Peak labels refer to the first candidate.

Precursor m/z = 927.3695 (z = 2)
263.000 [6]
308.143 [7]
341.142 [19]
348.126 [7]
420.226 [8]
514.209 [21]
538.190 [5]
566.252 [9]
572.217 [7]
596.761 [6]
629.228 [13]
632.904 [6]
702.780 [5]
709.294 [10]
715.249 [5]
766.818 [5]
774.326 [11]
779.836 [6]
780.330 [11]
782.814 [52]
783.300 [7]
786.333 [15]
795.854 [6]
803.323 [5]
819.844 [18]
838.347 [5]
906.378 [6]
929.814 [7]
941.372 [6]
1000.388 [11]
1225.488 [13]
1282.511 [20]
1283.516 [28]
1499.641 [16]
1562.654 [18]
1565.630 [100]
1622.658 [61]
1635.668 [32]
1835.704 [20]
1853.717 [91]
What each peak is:
- y3, 420.226
- y5, 709.294
- y10, 1225.488
- y14, 1565.630
- b6, 514.209
- b7, 629.228
- y7-CH4SO, 906.378
- y14-H2O^2, 774.326
- precursor, 1853.717
- int. PGAD, 341.142
Leading candidate: GC(cam)APGADPASNM(ox)C(cam)ELC(cam)K - 90%
Formula: C71H116N22O28S4; Calculated mass: 1852.7212 Da; From protein: Serotransferrin (TF, Q8JHD1); Stretches of unproven order: G1-A3, P4-A6, P8-M12, C13-E14, L15-K17

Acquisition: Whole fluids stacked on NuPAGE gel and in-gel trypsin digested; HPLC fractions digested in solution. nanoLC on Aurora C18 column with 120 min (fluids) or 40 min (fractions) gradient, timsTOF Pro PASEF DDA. Enzyme: trypsin. The measurements were made on timsTOF Pro.